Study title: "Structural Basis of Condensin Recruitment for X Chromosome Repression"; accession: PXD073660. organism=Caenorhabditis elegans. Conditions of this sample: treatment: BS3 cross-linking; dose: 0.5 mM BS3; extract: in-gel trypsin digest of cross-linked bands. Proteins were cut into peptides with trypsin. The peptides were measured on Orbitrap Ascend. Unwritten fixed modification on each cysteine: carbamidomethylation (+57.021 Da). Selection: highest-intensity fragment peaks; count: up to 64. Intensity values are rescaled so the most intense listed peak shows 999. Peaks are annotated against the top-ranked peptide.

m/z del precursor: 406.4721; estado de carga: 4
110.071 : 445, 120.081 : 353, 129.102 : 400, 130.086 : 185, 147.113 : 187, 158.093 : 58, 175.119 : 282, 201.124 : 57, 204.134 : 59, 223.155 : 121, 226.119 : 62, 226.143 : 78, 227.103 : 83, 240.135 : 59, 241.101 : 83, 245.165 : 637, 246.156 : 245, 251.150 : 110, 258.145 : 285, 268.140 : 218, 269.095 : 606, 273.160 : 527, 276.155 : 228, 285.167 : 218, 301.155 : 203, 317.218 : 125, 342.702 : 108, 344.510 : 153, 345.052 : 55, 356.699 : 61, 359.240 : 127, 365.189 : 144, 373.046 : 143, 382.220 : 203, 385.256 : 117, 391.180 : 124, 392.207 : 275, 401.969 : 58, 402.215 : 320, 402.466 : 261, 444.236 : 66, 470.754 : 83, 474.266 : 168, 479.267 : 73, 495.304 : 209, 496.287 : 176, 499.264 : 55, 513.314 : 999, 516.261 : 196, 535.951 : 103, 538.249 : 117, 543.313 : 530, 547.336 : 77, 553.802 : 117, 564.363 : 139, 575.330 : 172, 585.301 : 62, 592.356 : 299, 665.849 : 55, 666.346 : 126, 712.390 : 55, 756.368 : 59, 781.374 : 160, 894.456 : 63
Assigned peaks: y1 = 147.113 | y2 = 276.155 | y3 = 391.180 | y4 = 538.249 | y5 = 666.346 | y6 = 781.374 | y7 = 894.456 | y8^2 = 516.261 | y8^3 = 344.510 | b2 = 285.167 | b3 = 382.220 | b4 = 479.267 | b5 = 592.356 | b9^2 = 543.313 | y1-18 = 129.102 | y1-17 = 130.086 | y2-18 = 258.145 | b2-17 = 268.140 | b3-17 = 365.189 | b5-17 = 575.330 | b6-17 = 712.390 | b6-17^2 = 356.699 | b8-17^2 = 470.754 | b11-17^2 = 665.849 | a5 = 564.363 | precursor-18^4 = 401.969 | precursor-17^4 = 402.215 | internal LH-28 = 223.155 | internal LH = 251.150 | Imm-H = 110.071 | Imm-F = 120.081 | precursor-17^4 13C = 402.466
Sequence: QRPPLHIDKFDEK (prob. 0.99)
Modifications: none
Chemical formula: C73H115N21O21
Precursor error: +1.0 ppm
Explained intensity: 50%
Backbone bonds with an ion: 11 of 12
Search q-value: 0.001
Taxon: Caenorhabditis elegans
Cleavage: one end was not made by the enzyme
Residues the ladder does not order: Q1-R2